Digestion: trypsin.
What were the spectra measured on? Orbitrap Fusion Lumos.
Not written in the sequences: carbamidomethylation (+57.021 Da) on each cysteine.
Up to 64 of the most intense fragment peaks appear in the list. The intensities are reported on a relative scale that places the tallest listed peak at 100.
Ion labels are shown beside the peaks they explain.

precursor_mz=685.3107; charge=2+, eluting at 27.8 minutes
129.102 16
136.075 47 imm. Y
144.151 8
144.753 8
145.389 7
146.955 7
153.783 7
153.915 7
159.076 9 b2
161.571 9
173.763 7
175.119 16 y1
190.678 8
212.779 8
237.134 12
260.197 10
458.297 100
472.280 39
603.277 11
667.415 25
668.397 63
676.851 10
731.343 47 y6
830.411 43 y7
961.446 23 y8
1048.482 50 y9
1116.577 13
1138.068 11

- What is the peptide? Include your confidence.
  TGYSMVQENGQR
Confidence: 99%
Alternatives: none in contention

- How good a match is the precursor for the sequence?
  Taking 685.3119 as the calculated m/z, the error equals -1.7 ppm.

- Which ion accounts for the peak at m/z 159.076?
  Assignment for m/z 159.076: b2, i.e. the first 2 residues (TG), charge 1+.